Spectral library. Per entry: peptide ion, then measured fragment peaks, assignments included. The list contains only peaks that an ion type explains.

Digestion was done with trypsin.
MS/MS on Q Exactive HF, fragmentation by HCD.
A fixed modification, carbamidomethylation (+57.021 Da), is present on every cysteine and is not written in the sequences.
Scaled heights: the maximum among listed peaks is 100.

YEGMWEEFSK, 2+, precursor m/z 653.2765
120.081 [30%] [imm(F)] 129.102 [20%] [y(1)-H2O]
130.086 [8%] [y(1)-NH3] 136.076 [100%] [imm(Y)]
147.113 [15%] [y(1)] 159.092 [12%] [imm(W)]
234.145 [7%] [y(2)] 265.119 [33%] [a(2)]
293.114 [12%] [b(2)] 350.135 [14%] [b(3)]
381.213 [9%] [y(3)] 427.160 [3%] [internal-WEE-H2O]
445.172 [7%] [internal-WEE] 492.247 [3%] [y(4)-H2O]
504.192 [2%] [internal-EGMW] 621.289 [2%] [y(5)-H2O]
639.298 [7%] [y(5)] 644.269 [3%] [precursor-H2O^2]
825.380 [11%] [y(6)] 956.419 [2%] [y(7)]
1013.441 [16%] [y(8)] 1142.482 [4%] [y(9)]
Confidence in the match: confident

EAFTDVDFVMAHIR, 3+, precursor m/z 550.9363
120.081 [100%] [imm(F)] 173.092 [15%] [a(2)]
175.119 [8%] [y(1)] 183.076 [6%] [b(2)-H2O]
201.087 [6%] [b(2)] 288.203 [3%] [y(2)]
330.132 [3%] [internal-DVD] 346.138 [1%] [internal-FTD-H2O]
362.172 [2%] [internal-VDF] 364.149 [2%] [internal-FTD]
408.231 [1%] [y(3)-NH3] 425.261 [4%] [y(3)]
431.188 [2%] [b(4)-H2O] 496.300 [6%] [y(4)]
610.316 [1%] [y(5)-NH3] 627.338 [17%] [y(5)]
726.407 [7%] [y(6)] 873.478 [4%] [y(7)]
988.501 [7%] [y(8)] 1087.571 [2%] [y(9)]
Confidence in the match: confident

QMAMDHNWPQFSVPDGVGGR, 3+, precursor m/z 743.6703
120.081 [31%] [imm(F)] 158.092 [2%] [y(1)-NH3]
159.092 [18%] [imm(W)] 175.119 [11%] [y(1)]
185.092 [3%] [internal-PD-CO] 197.129 [4%] [internal-VP]
198.124 [5%] [internal-PQ-CO] 213.087 [6%] [internal-PD]
226.119 [26%] [internal-PQ] 232.112 [8%] [a(2)]
235.109 [3%] [internal-FS] 242.096 [3%] [b(2)-H2O]
252.109 [3%] [internal-HN] 260.107 [5%] [b(2)]
270.109 [3%] [internal-PDG] 272.134 [3%] [y(3)-NH3]
289.163 [5%] [y(3)] 314.115 [3%] [b(3)-NH3]
329.170 [11%] [y(7)^2] 331.143 [3%] [b(3)]
369.175 [3%] [internal-VPDG] 373.189 [4%] [internal-PQF]
405.655 [5%] [b(7)-H2O^2] 445.253 [48%] [y(5)]
460.221 [3%] [internal-PQFS] 559.202 [4%] [b(5)-H2O]
560.284 [12%] [y(6)] 611.246 [3%] [b(10)-H2O^2]
640.308 [5%] [y(7)-NH3] 657.332 [100%] [y(7)]
697.243 [4%] [b(6)-NH3] 810.302 [7%] [b(7)-H2O]
811.290 [15%] [b(7)-NH3] 828.310 [4%] [b(7)]
843.434 [23%] [y(9)] 986.406 [3%] [a(8)]
990.501 [21%] [y(10)] 996.382 [7%] [b(8)-H2O]
997.369 [25%] [b(8)-NH3] 1014.389 [7%] [b(8)]
1101.537 [3%] [y(11)-NH3] 1118.559 [5%] [y(11)]
1215.616 [16%] [y(12)] 1222.479 [5%] [b(10)-NH3]
Confidence in the match: confident

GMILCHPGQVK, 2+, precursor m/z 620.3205
129.102 [24%] [y(1)-H2O] 130.086 [21%] [y(1)-NH3]
133.043 [7%] [imm(C(cam))] 147.113 [32%] [y(1)]
161.074 [51%] [a(2)] 186.087 [2%] [internal-GQ]
189.069 [56%] [b(2)] 199.180 [11%] [internal-IL-CO]
200.139 [1%] [internal-QV-CO] 217.137 [5%] [internal-MI-CO]
227.176 [4%] [internal-IL] 228.137 [1%] [internal-QV]
228.172 [2%] [y(2)-H2O] 235.119 [7%] [internal-HP]
245.132 [3%] [internal-MI] 246.181 [12%] [y(2)]
270.102 [4%] [internal-CH-CO] 274.160 [1%] [a(3)]
283.140 [23%] [internal-PGQ] 285.156 [2%] [internal-GQV]
298.097 [11%] [internal-CH] 302.154 [47%] [b(3)]
356.231 [3%] [y(3)-H2O] 357.214 [3%] [y(3)-NH3]
374.242 [3%] [y(3)] 382.209 [14%] [internal-PGQV]
387.243 [2%] [a(4)] 411.181 [8%] [internal-LCH]
415.239 [5%] [b(4)] 420.200 [2%] [internal-HPGQ]
431.262 [13%] [y(4)] 452.174 [1%] [internal-CHPG]
511.291 [5%] [y(5)-NH3] 524.268 [3%] [internal-ILCH]
528.314 [100%] [y(5)] 547.274 [1%] [a(5)]
575.266 [1%] [b(5)] 665.374 [22%] [y(6)]
684.333 [6%] [a(6)] 712.326 [8%] [b(6)]
808.381 [5%] [y(7)-NH3] 825.404 [38%] [y(7)]
938.487 [37%] [y(8)] 966.469 [2%] [a(9)]
994.459 [7%] [b(9)] 1051.572 [13%] [y(9)]
1065.536 [1%] [a(10)] 1093.532 [2%] [b(10)]
Confidence in the match: confident

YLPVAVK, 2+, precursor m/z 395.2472
129.102 [13%] [y(1)-H2O] 130.086 [8%] [y(1)-NH3]
136.076 [100%] [imm(Y)] 143.118 [3%] [internal-VA-CO]
147.113 [16%] [y(1)] 169.133 [12%] [internal-PV-CO]
171.113 [2%] [internal-VA] 197.128 [11%] [internal-PV]
228.171 [1%] [y(2)-H2O] 246.182 [5%] [y(2)]
249.160 [40%] [a(2)] 268.166 [23%] [internal-PVA]
277.155 [3%] [b(2)] 317.219 [11%] [y(3)]
367.235 [7%] [internal-PVAV] 416.286 [3%] [y(4)]
513.340 [20%] [y(5)] 626.425 [1%] [y(6)]
Confidence in the match: confident

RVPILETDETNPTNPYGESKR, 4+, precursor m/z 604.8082
120.081 [35%] [b(2)-NH3^2] 136.076 [100%] [imm(Y)]
175.119 [43%] [y(1)] 187.111 [9%] [y(3)-NH3^2]
256.177 [18%] [b(2)] 295.140 [12%] [internal-TNP-H2O]
313.152 [11%] [internal-TNP] 390.248 [7%] [y(3)]
438.320 [15%] [a(4)] 466.316 [62%] [b(4)]
551.405 [13%] [a(5)] 574.790 [14%] [y(10)^2]
576.311 [31%] [y(5)] 579.398 [51%] [b(5)]
680.449 [8%] [a(6)] 708.442 [38%] [b(6)]
739.372 [12%] [y(6)] 836.431 [80%] [y(7)]
924.518 [16%] [b(8)] 950.470 [21%] [y(8)]
1051.519 [9%] [y(9)] 1053.552 [9%] [b(9)]
1148.571 [25%] [y(10)]
Confidence in the match: confident